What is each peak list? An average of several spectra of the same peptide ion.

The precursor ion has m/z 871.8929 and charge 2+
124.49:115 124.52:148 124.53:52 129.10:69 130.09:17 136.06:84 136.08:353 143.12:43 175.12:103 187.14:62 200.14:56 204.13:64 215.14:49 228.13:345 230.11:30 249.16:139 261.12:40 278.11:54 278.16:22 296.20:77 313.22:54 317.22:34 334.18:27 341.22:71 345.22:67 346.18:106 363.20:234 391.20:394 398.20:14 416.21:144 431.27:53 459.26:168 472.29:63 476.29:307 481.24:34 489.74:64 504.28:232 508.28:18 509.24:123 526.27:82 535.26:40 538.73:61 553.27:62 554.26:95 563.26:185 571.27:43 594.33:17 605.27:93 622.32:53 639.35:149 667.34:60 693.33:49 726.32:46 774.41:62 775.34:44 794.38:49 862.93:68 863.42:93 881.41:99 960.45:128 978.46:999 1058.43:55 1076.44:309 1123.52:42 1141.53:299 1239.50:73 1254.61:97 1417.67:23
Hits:
1. GGIYLYPSTAS(ph)HPDGK (85%)
2. GGIYLYPST(ph)ASHPDGK (10%)
The fragments leave the site open.
Chemical formula: C75H112N19O27P; Monoisotopic mass: 1741.7713 Da; Protein's organism: Escherichia coli
Assignments for the first candidate:
204.13 y2
416.21 y4
553.27 y5
1076.44 y10
538.73 y10++
1239.50 y11
228.13 b3
391.20 b4
504.28 b5
667.34 b6
129.10 y1-H2O
130.09 y1-NH3
398.20 y4-H2O
535.26 y5-H2O
693.33 y7-H3PO4
794.38 y8-H3PO4
881.41 y9-H3PO4
978.46 y10-H3PO4
1058.43 y10-H2O
489.74 y10-H3PO4++
1141.53 y11-H3PO4
571.27 y11-H3PO4++
1254.61 y12-H3PO4
1417.67 y13-H3PO4
200.14 a3
363.20 a4
476.29 a5
639.35 a6
261.12 YP internal
334.18 GIY internal
136.08 Imm-Y

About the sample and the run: The sample was prepared from Escherichia coli. Fragmentation was carried out by HCD.